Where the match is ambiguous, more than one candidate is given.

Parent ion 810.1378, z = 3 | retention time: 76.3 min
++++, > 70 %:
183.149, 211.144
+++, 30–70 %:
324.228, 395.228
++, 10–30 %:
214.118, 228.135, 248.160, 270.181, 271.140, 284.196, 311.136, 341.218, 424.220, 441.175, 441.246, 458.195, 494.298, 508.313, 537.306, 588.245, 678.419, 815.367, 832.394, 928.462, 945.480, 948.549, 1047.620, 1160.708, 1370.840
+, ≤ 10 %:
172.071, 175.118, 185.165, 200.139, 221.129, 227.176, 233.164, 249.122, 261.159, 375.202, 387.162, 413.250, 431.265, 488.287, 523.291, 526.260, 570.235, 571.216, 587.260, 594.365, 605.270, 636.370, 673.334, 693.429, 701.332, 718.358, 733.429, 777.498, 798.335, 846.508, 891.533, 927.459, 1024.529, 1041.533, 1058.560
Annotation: 248.160 y(2) +TK | 395.228 y(3) +F | 508.313 y(4) +I | 678.419 y(6) +GL | 777.498 y(7) +V | 891.533 y(8) +N | 948.549 y(9) +G | 1047.620 y(10) +V | 1160.708 y(11) +L | 1370.840 y(13) +PL | 387.162 b(4) | 458.195 b(5) +A | 605.270 b(6) +F | 718.358 b(7) +I | 832.394 b(8) +N | 945.480 b(9) +L | 1058.560 b(10) +I | 441.175 b(5)-NH3 | 587.260 b(6)-H2O | 588.245 b(6)-NH3 | 701.332 b(7)-NH3 | 815.367 b(8)-NH3 | 927.459 b(9)-H2O | 928.462 b(9)-NH3 | 1041.533 b(10)-NH3 | 270.181 LVG internal | 271.140 VGN internal | 284.196 GLI internal | 324.228 LIP internal | 341.218 INL internal | 375.202 FIN internal | 431.265 GLIF internal | 488.287 FINL internal | 594.365 PLLVGN internal
Shortlist:
  TGNNAFINLIPLLVGNVGLIFTK: 0.75
  TGNNAFLNLIPLLVGNVGLIFTK: 0.25
The sequence fits with Ile and with Leu.

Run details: The protease used was trypsin. Fragmentation technique: HCD.